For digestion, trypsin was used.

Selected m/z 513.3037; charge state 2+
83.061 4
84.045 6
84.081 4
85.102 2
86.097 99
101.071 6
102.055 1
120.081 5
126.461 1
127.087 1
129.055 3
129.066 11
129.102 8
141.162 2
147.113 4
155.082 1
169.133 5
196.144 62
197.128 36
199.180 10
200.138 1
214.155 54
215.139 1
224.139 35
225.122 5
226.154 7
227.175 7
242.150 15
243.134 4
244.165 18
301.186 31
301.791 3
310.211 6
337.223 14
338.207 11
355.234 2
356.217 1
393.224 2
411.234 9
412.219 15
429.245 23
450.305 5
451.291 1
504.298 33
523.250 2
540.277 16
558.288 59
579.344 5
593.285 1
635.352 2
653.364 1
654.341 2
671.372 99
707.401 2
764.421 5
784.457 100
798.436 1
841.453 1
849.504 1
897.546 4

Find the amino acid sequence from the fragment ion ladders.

Charge 2+ and m/z 513.3037 put the neutral mass of the precursor at 1024.593 Da.

y ions in order from the C-terminus, measured from water plus a proton (19.018):
y1 147.113: +128.095 = K
y2 244.165: +97.052 = P
y3 301.186: +57.021 = G
y4 429.245: +128.059 = Q
y5 558.288: +129.043 = E
y6 671.372: +113.084 = L/I
y7 784.457: +113.085 = L/I
y8 897.546: +113.089 = L/I
Going from the last y ion to the whole peptide (MH+): 128.05 = Q

b series, read from the N-terminus, starting from a proton (1.007):
b2 242.150: +241.143 = a gap, perhaps L/I + Q
b3 355.234: +113.084 = L/I

matched_peptide = QIILEQGPK; calculated_mass = 1024.592 Da. Telling L from I takes more than these masses.

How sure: near certain
Explained peaks: 84.045 is immonium E-H2O, 84.081 is immonium K-NH3, 86.097 is immonium L/I, 101.071 is a1+, 102.055 is immonium E, 127.087 is int. GP-CO, 129.102 is y1-H2O+, 147.113 is y1+, 155.082 is int. GP, 199.180 is int. II-CO, 214.155 is a2+, 215.139 is int. LE-CO, 224.139 is b2-H2O+, 225.122 is b2-NH3+, 226.154 is y2-H2O+, 227.175 is int. II, 242.150 is b2+, 243.134 is int. LE, 244.165 is y2+, 301.186 is y3+, 337.223 is b3-H2O+, 338.207 is b3-NH3+, 355.234 is b3+, 356.217 is int. ILE, 411.234 is y4-H2O+, 412.219 is y4-NH3+, 429.245 is y4+, 450.305 is b4-H2O+, 451.291 is b4-NH3+, 504.298 is precursor-H2O++, 540.277 is y5-H2O+, 558.288 is y5+, 579.344 is b5-H2O+, 653.364 is y6-H2O+, 654.341 is y6-NH3+, 671.372 is y6+, 707.401 is b6-H2O+, 784.457 is y7+, 897.546 is y8+